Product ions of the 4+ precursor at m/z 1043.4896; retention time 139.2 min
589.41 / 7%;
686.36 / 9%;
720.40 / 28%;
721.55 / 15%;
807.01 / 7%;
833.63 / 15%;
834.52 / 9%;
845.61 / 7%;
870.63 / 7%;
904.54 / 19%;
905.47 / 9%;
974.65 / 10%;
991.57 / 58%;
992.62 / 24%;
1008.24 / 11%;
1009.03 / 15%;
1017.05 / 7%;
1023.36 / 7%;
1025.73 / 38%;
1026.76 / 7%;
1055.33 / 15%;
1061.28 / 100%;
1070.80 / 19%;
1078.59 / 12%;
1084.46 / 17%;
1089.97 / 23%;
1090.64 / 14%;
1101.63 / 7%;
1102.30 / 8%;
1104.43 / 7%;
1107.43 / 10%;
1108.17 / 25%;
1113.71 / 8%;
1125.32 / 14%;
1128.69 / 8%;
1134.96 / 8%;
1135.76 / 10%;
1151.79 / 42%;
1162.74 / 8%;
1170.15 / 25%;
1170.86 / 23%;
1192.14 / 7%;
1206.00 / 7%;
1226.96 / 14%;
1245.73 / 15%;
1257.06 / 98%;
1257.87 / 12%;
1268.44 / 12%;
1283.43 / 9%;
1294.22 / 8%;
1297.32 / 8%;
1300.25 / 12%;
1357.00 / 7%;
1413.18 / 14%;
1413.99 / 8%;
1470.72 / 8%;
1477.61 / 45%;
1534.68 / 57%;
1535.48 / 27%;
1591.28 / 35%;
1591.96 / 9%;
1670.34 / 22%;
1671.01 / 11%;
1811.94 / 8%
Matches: {"[Gln->pyro-Glu]-QMQGEEIAEEDLQKAQEQAQAIEKDENISALMNAEQK": 0.99}
PTMs: cyclisation to pyroglutamate on the N-terminus
Calculated mass: 4169.9369 Da
Precursor mass error: -1.8 ppm
Matched intensity: 52%
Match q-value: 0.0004
Protein's organism: Staphylococcus aureus
Measured neutral mass: 4169.929 Da
Fragment matches:
y5 589.41
b6 686.36
y6 720.40
y6 iso1 721.55
b14++ 807.01
y7 or b15-H2O++ 833.63
b8 870.63
y8 904.54
y8 iso1 905.47
y9 991.57
y9 iso1 992.62
b27+++ 1023.36
b28+++ 1061.28
b19++ 1070.80
b29+++ 1089.97
b30+++ 1113.71
y31+++ 1162.74
b21++ 1170.15
y32+++ 1206.00
b34+++ 1257.06
b26++ 1477.61
b27++ 1534.68
b16 1811.94

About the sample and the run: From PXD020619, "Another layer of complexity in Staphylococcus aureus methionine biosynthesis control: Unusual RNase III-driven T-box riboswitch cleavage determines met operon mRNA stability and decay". The material is from Staphylococcus aureus subsp. aureus str. Newman. Recorded for this sample: strain: Newman; material: cells; medium: chemically defined medium without methionine; treatment: methionine addition after methionine deprivation; dose: 10 mM methionine; time: 240 min after methionine addition; method: Orbitrap Elite, label-free. The proteins had been digested by trypsin. Fragmented by CID. Fragment masses are of low resolution, good to about 0.5 m/z.